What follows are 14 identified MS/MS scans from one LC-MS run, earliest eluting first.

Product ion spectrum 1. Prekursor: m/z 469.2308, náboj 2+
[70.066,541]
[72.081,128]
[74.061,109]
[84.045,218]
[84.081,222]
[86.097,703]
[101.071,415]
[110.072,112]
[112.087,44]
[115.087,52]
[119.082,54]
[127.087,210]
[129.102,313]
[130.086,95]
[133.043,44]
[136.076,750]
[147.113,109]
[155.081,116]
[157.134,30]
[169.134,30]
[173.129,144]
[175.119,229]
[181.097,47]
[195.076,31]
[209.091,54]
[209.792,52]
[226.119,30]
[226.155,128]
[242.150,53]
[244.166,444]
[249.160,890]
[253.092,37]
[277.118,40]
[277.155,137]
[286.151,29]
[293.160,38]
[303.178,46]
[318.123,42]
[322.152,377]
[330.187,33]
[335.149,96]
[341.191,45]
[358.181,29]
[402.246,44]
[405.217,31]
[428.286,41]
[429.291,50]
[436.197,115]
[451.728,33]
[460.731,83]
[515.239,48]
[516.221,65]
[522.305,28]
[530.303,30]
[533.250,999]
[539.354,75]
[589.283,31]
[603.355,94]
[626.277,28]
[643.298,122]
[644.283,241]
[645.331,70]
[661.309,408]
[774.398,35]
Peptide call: YIQPTC(+57.02)R
ID confidence: 99%
Fragment annotation: 533.250 -> y4, 249.160 -> a2, 136.076 -> Imm-Y, 86.097 -> Imm-L/I, 70.066 -> Imm-P, 101.071 -> Imm-Q, 661.309 -> y5, 322.152 -> y5-H2O++, 644.283 -> y5-NH3, 175.119 -> y1, 84.045 -> Imm-Q-NH3, 277.155 -> b2, 643.298 -> y5-H2O, 436.197 -> y3, 74.061 -> Imm-T, 335.149 -> y2, 516.221 -> y4-NH3, 242.150 -> int(IQ), 515.239 -> y4-H2O, 112.087 -> Imm-R-NH3, 133.043 -> Imm-C(cam), 318.123 -> y2-NH3, 774.398 -> y6, 405.217 -> b3, 226.119 -> int(QP)

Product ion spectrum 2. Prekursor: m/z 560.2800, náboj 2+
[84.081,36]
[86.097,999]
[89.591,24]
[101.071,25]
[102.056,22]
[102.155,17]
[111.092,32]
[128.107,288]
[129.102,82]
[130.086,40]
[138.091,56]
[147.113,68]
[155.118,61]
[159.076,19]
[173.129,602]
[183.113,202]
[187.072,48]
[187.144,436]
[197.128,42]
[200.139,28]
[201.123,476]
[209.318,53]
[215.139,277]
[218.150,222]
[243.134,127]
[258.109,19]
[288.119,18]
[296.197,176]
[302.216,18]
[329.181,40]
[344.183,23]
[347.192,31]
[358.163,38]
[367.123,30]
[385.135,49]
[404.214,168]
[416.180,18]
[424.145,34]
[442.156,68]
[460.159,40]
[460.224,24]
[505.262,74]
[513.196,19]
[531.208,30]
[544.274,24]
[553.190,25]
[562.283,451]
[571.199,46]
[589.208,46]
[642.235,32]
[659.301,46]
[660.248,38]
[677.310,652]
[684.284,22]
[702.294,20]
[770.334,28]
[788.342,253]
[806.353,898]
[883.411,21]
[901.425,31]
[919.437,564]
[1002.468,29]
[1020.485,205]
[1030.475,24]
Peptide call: VTIEDGTGEAK
ID confidence: 99%
Fragment annotation: 86.097 -> Imm-L/I, 806.353 -> y8, 677.310 -> y7, 173.129 -> a2, 919.437 -> y9, 201.123 -> b2, 562.283 -> y6, 187.144 -> int(TI-CO), 215.139 -> int(TI), 788.342 -> y8-H2O, 218.150 -> y2, 1020.485 -> y10, 183.113 -> b2-H2O, 296.197 -> b3-H2O, 404.214 -> y4, 243.134 -> int(IE), 129.102 -> y1-H2O, 505.262 -> y5, 147.113 -> y1, 187.072 -> int(GE), 659.301 -> y7-H2O, 197.128 -> int(TI-H2O), 329.181 -> y3-H2O, 130.086 -> y1-NH3, 358.163 -> int(IED), 84.081 -> Imm-K-NH3, 347.192 -> y3, 901.425 -> y9-H2O, 1002.468 -> y10-H2O, 200.139 -> y2-H2O, 460.224 -> y9++, 544.274 -> y6-H2O, 344.183 -> int(TIE), 102.056 -> Imm-E, 258.109 -> int(GEA), 159.076 -> int(GT), 288.119 -> int(TGE)

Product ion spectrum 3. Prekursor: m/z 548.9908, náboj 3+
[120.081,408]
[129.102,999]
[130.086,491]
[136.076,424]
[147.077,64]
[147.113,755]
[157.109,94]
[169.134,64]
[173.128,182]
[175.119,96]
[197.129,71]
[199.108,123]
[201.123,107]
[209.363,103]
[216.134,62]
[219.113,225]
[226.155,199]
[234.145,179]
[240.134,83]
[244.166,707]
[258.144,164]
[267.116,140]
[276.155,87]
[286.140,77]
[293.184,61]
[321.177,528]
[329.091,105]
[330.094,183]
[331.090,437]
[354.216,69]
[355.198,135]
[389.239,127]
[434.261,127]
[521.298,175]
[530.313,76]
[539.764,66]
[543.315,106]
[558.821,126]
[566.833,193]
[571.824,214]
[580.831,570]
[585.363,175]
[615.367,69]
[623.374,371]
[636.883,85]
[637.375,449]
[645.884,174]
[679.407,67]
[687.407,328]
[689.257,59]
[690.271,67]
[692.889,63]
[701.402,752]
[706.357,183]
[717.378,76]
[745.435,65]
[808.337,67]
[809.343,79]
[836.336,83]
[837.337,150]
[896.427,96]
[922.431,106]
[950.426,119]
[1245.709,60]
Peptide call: RPPRPASPISTIQPK
ID confidence: 90%
Fragment annotation: 129.102 -> y1-H2O, 147.113 -> y1, 701.402 -> b13++, 244.166 -> y2, 580.831 -> b11++, 130.086 -> y1-NH3, 637.375 -> b12++, 571.824 -> b11-H2O++, 226.155 -> y2-H2O, 521.298 -> y10++, 355.198 -> y3-NH3, 543.315 -> precursor-NH3+++, 354.216 -> y3-H2O, 692.889 -> b13-NH3++

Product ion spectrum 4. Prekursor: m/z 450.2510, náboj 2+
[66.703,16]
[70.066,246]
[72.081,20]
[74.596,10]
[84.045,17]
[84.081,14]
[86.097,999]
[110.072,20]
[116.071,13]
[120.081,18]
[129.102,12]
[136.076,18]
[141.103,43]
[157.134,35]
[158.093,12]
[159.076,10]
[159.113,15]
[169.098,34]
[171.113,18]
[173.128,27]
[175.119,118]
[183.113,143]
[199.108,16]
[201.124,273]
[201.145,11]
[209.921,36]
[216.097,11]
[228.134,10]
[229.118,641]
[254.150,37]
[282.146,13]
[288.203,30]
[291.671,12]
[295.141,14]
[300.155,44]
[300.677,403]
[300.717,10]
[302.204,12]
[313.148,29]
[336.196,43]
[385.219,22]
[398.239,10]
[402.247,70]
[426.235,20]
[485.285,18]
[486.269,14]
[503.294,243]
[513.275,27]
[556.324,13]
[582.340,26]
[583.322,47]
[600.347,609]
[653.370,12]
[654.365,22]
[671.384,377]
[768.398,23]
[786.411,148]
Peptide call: LDAPTNLR
ID confidence: 99%
Fragment annotation: 86.097 -> Imm-L/I, 229.118 -> b2, 600.347 -> y5, 300.677 -> y5++, 671.384 -> y6, 201.124 -> a2, 70.066 -> Imm-P, 503.294 -> y4, 786.411 -> y7, 175.119 -> y1, 402.247 -> y3, 583.322 -> y5-NH3, 300.155 -> b3, 141.103 -> int(AP-CO), 336.196 -> y6++, 169.098 -> int(AP), 288.203 -> y2, 313.148 -> int(PTN), 582.340 -> y5-H2O, 768.398 -> y7-H2O, 385.219 -> y3-NH3, 426.235 -> int(PTNL), 485.285 -> y4-H2O, 171.113 -> int(PT-CO), 199.108 -> int(PT), 295.141 -> int(PTN-H2O), 486.269 -> y4-NH3, 282.146 -> b3-H2O, 158.093 -> y1-NH3, 291.671 -> y5-H2O++, 653.370 -> y6-H2O, 216.097 -> int(TN), 228.134 -> int(NL)

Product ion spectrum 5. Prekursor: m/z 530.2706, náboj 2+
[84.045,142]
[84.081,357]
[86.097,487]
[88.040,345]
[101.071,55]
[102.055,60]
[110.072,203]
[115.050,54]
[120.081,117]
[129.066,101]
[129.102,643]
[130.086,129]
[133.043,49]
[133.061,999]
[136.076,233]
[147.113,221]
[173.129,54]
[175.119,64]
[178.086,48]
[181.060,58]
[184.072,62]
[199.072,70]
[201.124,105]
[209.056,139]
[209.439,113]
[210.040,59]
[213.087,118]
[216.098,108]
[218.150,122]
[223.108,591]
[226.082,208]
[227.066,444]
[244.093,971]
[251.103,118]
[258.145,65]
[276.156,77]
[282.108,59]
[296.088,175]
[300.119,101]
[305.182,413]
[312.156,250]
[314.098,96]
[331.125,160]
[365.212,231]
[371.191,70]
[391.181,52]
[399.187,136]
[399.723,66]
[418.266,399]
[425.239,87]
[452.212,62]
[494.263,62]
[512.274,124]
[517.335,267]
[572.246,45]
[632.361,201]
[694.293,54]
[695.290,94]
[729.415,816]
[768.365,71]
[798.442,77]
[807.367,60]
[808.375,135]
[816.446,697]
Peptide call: DQSPDVLSAK
ID confidence: 99%
Fragment annotation: 244.093 -> b2, 729.415 -> y7, 816.446 -> y8, 129.102 -> y1-H2O, 86.097 -> Imm-L/I, 227.066 -> b2-NH3, 305.182 -> y3, 418.266 -> y4, 84.081 -> Imm-K-NH3, 88.040 -> a1, 517.335 -> y5, 312.156 -> int(PDV), 365.212 -> y7++, 147.113 -> y1, 226.082 -> b2-H2O, 632.361 -> y6, 331.125 -> b3, 84.045 -> Imm-Q-NH3, 399.187 -> int(SPDV), 130.086 -> y1-NH3, 512.274 -> int(PDVLS), 218.150 -> y2, 213.087 -> int(PD), 216.098 -> a2, 201.124 -> y2-NH3, 300.119 -> int(SPD), 314.098 -> b3-NH3, 425.239 -> int(PDVL), 798.442 -> y8-H2O, 399.723 -> y8-H2O++, 282.108 -> int(SPD-H2O), 101.071 -> Imm-Q

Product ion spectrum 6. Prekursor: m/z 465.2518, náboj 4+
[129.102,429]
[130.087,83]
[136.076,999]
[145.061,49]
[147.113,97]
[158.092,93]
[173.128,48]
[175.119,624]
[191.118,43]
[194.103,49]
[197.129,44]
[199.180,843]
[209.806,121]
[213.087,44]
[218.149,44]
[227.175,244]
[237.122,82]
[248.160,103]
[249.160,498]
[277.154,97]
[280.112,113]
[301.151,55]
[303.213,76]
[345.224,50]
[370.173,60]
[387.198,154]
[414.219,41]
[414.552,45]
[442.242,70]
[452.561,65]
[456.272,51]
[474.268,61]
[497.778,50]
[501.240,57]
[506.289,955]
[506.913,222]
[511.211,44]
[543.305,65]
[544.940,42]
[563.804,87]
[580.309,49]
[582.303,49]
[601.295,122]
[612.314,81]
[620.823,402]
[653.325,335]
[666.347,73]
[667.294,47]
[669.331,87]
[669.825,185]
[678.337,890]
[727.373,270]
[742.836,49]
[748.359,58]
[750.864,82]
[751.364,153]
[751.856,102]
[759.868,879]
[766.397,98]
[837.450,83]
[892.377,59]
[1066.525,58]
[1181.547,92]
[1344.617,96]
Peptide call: LLIYDNDKRPSGVPDR
ID confidence: 99%
Fragment annotation: 136.076 -> Imm-Y, 506.289 -> y9++, 678.337 -> y12++, 759.868 -> y13++, 199.180 -> a2, 175.119 -> y1, 249.160 -> int(IY-CO), 620.823 -> y11++, 727.373 -> y7, 227.175 -> b2, 506.913 -> y13+++, 669.825 -> y12-NH3++, 387.198 -> y3, 751.364 -> y13-NH3++, 277.154 -> int(IY), 158.092 -> y1-NH3, 563.804 -> y10++, 669.331 -> y12-H2O++, 750.864 -> y13-H2O++, 612.314 -> y6-H2O, 442.242 -> y8++, 452.561 -> y12+++, 370.173 -> y3-NH3, 497.778 -> y9-NH3++, 145.061 -> int(SG), 194.103 -> y3++, 582.303 -> y15+++, 414.552 -> y11+++ isotope, 213.087 -> int(PD), 197.129 -> int(VP), 414.219 -> y11+++

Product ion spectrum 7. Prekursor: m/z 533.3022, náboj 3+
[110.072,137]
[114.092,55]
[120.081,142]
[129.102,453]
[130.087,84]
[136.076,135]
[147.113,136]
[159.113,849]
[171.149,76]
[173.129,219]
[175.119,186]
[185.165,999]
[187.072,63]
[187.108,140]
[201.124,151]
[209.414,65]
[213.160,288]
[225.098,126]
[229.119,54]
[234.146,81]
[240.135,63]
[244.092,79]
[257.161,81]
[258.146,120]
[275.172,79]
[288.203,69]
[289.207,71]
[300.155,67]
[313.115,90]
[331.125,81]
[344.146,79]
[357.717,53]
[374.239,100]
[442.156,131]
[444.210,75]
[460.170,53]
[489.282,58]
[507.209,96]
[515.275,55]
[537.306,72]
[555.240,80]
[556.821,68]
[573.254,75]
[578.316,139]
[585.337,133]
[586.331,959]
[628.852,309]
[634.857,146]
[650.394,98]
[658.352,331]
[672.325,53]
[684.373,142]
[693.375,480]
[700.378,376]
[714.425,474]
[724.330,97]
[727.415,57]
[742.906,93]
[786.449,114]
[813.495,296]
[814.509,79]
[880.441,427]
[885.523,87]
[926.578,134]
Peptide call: LDLSENTIQAIPRK
ID confidence: 85%
Fragment annotation: 129.102 -> y1-H2O, 628.852 -> y11++, 201.124 -> a2, 147.113 -> y1, 926.578 -> y8, 585.337 -> y10++, 742.906 -> y13++, 130.087 -> y1-NH3, 229.119 -> b2, 672.325 -> b6

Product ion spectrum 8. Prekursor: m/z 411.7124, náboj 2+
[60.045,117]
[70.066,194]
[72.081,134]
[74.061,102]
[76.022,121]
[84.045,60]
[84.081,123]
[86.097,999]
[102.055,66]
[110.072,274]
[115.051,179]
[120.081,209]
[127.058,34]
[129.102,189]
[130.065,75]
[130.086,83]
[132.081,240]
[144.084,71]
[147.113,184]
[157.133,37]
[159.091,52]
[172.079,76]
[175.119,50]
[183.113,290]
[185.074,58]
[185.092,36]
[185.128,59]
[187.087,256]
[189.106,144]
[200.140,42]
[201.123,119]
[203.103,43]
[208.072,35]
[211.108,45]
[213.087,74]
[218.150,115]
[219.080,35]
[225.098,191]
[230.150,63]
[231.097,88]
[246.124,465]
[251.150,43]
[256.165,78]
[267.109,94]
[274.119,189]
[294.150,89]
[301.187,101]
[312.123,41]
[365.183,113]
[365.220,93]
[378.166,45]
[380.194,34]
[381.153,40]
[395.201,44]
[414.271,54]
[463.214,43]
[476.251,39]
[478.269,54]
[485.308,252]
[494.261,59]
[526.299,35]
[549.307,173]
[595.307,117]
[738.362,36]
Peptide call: SWAIAM(+15.99)K
ID confidence: 99%
Fragment annotation: 86.097 -> Imm-L/I, 246.124 -> a2, 485.308 -> y5-CH4SO, 274.119 -> b2, 129.102 -> y1-H2O, 147.113 -> y1, 549.307 -> y5, 84.081 -> Imm-K-NH3, 60.045 -> a1, 365.183 -> y3, 301.187 -> y3-CH4SO, 294.150 -> y2, 130.086 -> y1-NH3, 256.165 -> int(AIA), 230.150 -> y2-CH4SO, 478.269 -> y4, 414.271 -> y4-CH4SO, 159.091 -> Imm-W

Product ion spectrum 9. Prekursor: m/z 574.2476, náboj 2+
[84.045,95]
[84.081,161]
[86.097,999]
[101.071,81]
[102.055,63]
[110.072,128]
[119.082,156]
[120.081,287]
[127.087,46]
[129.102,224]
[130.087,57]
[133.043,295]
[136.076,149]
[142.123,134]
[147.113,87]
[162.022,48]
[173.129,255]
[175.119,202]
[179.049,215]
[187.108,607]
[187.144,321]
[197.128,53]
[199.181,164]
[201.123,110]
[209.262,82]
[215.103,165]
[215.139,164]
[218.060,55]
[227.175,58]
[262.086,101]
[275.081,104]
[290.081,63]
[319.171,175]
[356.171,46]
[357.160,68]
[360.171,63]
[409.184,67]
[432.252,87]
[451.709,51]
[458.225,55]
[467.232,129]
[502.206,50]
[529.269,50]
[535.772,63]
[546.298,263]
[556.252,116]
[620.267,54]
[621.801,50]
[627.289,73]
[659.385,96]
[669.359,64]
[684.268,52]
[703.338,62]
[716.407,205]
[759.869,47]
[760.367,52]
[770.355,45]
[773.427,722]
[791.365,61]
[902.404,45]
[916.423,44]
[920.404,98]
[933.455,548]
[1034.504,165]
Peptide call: DVAEAHFAQC(+57.02)
ID confidence: 90%
Fragment annotation: 187.108 -> a2, 133.043 -> Imm-C(cam), 120.081 -> Imm-F, 179.049 -> y1, 215.103 -> b2, 110.072 -> Imm-H, 84.045 -> Imm-E-H2O, 101.071 -> Imm-Q, 290.081 -> y2-NH3, 102.055 -> Imm-E, 770.355 -> b7

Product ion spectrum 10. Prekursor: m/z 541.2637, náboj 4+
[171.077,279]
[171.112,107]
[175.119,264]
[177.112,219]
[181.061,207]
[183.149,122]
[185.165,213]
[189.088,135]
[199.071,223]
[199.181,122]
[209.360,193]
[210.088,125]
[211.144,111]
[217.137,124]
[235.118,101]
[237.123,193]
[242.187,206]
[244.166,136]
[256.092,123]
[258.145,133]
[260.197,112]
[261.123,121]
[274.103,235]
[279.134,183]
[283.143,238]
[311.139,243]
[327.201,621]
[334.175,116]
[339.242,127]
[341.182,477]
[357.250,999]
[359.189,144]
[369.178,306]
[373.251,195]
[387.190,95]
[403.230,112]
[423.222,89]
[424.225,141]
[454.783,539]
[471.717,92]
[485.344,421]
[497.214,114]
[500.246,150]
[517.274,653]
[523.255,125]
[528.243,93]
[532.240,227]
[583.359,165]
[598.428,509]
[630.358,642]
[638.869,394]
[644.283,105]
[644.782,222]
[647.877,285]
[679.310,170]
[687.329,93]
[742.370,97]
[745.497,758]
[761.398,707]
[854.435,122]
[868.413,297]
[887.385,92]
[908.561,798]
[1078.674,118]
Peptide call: DDKREQDMVNGIMLNVER
ID confidence: 90%
Fragment annotation: 761.398 -> y6, 517.274 -> y4, 630.358 -> y5, 327.201 -> int(LNV), 171.077 -> b3-H2O++, 175.119 -> y1, 644.782 -> b11++, 500.246 -> y4-NH3, 403.230 -> y3, 687.329 -> y12-NH3++, 887.385 -> b7

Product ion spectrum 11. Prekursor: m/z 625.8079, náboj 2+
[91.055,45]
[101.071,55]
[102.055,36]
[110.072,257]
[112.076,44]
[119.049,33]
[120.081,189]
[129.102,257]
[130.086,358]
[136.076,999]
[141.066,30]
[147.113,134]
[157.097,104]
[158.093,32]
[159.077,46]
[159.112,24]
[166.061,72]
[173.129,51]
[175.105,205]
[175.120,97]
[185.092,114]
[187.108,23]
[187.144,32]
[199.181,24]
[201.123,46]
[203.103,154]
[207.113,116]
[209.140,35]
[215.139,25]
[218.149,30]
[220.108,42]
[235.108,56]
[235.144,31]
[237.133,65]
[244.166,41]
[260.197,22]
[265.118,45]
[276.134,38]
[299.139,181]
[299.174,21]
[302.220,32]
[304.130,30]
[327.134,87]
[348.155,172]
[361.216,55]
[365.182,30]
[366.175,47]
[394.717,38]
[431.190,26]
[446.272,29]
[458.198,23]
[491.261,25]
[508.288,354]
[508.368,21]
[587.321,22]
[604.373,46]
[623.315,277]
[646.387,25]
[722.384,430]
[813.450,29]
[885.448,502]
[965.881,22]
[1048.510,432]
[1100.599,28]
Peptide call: TTYYVDFSVR
ID confidence: 99%
Fragment annotation: 136.076 -> Imm-Y, 885.448 -> y7, 1048.510 -> y8, 722.384 -> y6, 508.288 -> y4, 623.315 -> y5, 175.105 -> a2, 120.081 -> Imm-F, 299.139 -> int(YY-CO), 348.155 -> b3-H2O, 203.103 -> b2, 207.113 -> int(FS-CO), 185.092 -> b2-H2O, 175.120 -> y1, 327.134 -> int(YY), 235.108 -> int(FS), 361.216 -> y3, 265.118 -> int(TY), 158.093 -> y1-NH3, 491.261 -> y4-NH3, 159.112 -> int(SV-CO), 187.108 -> int(SV)

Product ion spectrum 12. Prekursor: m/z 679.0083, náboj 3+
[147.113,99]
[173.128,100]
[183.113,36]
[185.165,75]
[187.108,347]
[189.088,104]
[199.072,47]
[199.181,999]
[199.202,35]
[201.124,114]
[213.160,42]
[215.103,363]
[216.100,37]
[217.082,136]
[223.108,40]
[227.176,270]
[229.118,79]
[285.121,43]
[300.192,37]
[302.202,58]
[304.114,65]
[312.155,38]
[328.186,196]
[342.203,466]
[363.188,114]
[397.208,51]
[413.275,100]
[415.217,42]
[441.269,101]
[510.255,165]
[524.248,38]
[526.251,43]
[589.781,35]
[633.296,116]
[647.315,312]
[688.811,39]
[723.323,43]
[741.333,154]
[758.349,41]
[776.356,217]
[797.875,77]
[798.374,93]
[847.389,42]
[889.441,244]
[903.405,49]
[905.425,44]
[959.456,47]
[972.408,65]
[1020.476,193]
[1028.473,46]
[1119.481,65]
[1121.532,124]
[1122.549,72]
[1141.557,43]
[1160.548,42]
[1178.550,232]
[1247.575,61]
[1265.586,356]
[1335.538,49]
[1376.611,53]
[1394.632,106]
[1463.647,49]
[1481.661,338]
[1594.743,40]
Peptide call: LIDVISESGTMLEHFSEK
ID confidence: 99%
Fragment annotation: 199.181 -> a2, 342.203 -> b3, 215.103 -> int(DV), 1265.586 -> y11, 187.108 -> int(DV-CO), 1481.661 -> y13, 647.315 -> y5, 227.176 -> b2, 889.441 -> y7, 1178.550 -> y10, 776.356 -> y6, 328.186 -> int(IDV), 1020.476 -> y8, 510.255 -> y4, 741.333 -> y13++, 217.082 -> int(SE), 1121.532 -> y9, 633.296 -> y11++, 201.124 -> int(IS), 363.188 -> y3, 1394.632 -> y12, 189.088 -> int(SE-CO), 441.269 -> b4, 173.128 -> int(IS-CO), 413.275 -> a4, 147.113 -> y1, 798.374 -> y14++ isotope, 229.118 -> int(ID), 797.875 -> y14++, 185.165 -> int(VI-CO), 304.114 -> int(SES), 1247.575 -> y11-H2O, 1376.611 -> y12-H2O, 1463.647 -> y13-H2O, 199.072 -> int(SE-H2O), 213.160 -> int(VI), 415.217 -> int(DVIS), 1160.548 -> y10-H2O, 758.349 -> y6-H2O, 1594.743 -> y14, 688.811 -> y12-H2O++, 300.192 -> int(VIS), 183.113 -> int(IS-H2O), 589.781 -> y10++

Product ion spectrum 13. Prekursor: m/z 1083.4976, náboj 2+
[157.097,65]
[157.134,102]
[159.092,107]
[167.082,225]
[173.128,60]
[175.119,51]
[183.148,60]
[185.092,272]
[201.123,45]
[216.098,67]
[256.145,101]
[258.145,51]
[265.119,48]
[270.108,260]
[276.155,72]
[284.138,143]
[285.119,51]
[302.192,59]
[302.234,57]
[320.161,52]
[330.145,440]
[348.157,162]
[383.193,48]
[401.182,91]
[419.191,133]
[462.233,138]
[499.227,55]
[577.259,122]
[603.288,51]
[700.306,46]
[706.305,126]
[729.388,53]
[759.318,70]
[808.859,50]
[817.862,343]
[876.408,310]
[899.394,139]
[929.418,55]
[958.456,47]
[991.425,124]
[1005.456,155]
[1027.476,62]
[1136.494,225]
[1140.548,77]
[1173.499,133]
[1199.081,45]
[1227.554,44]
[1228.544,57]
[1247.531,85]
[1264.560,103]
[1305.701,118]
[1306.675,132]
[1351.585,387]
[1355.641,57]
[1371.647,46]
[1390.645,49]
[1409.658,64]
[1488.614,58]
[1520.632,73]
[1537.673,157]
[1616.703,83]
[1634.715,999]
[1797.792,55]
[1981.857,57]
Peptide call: AIPSYPWSQMEGIEDWEK
ID confidence: 99%
Fragment annotation: 1634.715 -> y13, 330.145 -> int(PSY-H2O), 1351.585 -> y11, 817.862 -> y13++, 876.408 -> y7, 185.092 -> int(PS), 1136.494 -> y9, 167.082 -> int(PS-H2O), 348.157 -> int(PSY), 1537.673 -> y12, 1005.456 -> y8, 284.138 -> int(PW), 899.394 -> y14++, 462.233 -> y3, 706.305 -> y5, 991.425 -> y16++, 577.259 -> y4, 159.092 -> Imm-W, 1264.560 -> y10, 157.134 -> a2, 256.145 -> int(PW-CO), 1247.531 -> y10-NH3, 1616.703 -> y13-H2O, 1520.632 -> y12-NH3, 276.155 -> y2, 759.318 -> int(PWSQME), 216.098 -> int(SQ), 157.097 -> int(PS-CO), 1981.857 -> y16, 499.227 -> int(PWSQ), 1797.792 -> y14, 258.145 -> y2-H2O, 808.859 -> y13-H2O++

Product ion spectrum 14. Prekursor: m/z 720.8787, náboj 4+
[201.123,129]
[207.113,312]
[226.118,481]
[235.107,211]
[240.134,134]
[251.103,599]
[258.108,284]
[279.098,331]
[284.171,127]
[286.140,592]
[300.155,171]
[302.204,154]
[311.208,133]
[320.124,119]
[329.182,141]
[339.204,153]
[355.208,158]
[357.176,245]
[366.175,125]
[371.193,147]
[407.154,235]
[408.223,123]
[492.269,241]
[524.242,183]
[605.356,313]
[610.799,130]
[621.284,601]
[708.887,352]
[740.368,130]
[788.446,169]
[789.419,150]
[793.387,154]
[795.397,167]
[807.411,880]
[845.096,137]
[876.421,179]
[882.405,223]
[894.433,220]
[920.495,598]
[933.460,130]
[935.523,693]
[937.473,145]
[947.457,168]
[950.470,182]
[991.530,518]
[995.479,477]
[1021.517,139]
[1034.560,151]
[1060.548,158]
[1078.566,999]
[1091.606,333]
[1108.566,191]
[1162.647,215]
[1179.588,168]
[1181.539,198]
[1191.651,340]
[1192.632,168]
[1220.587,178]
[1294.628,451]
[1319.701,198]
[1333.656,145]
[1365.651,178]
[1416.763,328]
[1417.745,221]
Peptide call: VADALTTAAGHLDDLPGALSALSDLHAHK
ID confidence: 90%
Fragment annotation: 1078.566 -> y10, 807.411 -> y7, 920.495 -> y8, 286.140 -> b3, 991.530 -> y9, 226.118 -> int(PGA), 708.887 -> y14++, 1191.651 -> y11, 1416.763 -> y14, 605.356 -> y5, 258.108 -> int(ADA), 357.176 -> b4, 492.269 -> y4, 1319.701 -> y13, 300.155 -> int(DAL), 1060.548 -> y10-H2O, 355.208 -> y3, 339.204 -> int(LPGA), 371.193 -> int(ADAL), 1333.656 -> b14-H2O, 329.182 -> a4, 284.171 -> y2, 366.175 -> int(HLD)

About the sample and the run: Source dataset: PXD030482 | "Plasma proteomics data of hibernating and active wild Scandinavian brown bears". The sample originates from Ursus arctos arctos. Plasma proteomics of wild subadult Scandinavian brown bears sampled during hibernation (winter) and in the active state (summer). Paired winter and summer samples from the same bears allow identification of proteins linked to hibernation physiology. Sample conditions: material: blood plasma (EDTA); extract: 50K MWCO filter permeate. Protease used: trypsin. Run on Q Exactive HF, fragmented with HCD.